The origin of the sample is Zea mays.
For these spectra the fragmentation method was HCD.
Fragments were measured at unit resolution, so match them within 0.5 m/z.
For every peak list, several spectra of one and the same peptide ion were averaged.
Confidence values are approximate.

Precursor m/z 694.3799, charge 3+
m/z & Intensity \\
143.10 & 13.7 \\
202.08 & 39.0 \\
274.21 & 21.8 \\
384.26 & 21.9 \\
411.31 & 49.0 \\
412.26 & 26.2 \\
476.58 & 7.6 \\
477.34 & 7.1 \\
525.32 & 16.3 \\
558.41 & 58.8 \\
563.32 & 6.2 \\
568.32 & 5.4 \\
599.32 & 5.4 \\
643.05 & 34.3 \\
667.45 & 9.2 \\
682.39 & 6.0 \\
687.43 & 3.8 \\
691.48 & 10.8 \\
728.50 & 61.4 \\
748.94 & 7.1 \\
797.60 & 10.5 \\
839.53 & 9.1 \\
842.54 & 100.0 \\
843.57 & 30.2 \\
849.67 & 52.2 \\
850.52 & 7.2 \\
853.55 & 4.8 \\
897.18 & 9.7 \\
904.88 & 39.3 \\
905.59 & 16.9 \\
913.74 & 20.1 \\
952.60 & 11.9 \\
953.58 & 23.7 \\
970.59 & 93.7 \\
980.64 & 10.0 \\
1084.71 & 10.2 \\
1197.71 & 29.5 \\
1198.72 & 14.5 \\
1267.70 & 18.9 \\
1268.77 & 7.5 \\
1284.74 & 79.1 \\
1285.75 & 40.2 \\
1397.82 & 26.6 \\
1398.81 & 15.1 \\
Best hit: AALQSNVLSNLQNGLFHVR (99%)
Chemical formula: C91H149N29O27
Calculated mass: 2080.1178 Da
Explained intensity: 83%
Stretches of unproven order: S5-N6, N10-L11, G14-L15, V18-R19
Peaks accounted for: 274.21 = y2 | 411.31 = y3 | 558.41 = y4 | 728.50 = y6 | 842.54 = y7 | 970.59 = y8 | 1197.71 = y10 | 599.32 = y10++ | 1284.74 = y11 | 643.05 = y11++ | 1397.82 = y12 | 748.94 = y13++ | 849.67 = y15++ | 913.74 = y16++ | 143.10 = b2 | 384.26 = b4 | 797.60 = b8 | 904.88 = b17++ | 952.60 = y8-H2O | 953.58 = y8-NH3 | 1267.70 = y11-NH3 | 568.32 = b6-NH3 | 667.45 = b7-NH3 | 980.64 = b10-H2O | 843.57 = y7 M+1 | 1198.72 = y10 M+1 | 1268.77 = y11-NH3 M+1 | 1285.75 = y11 M+1 | 1398.81 = y12 M+1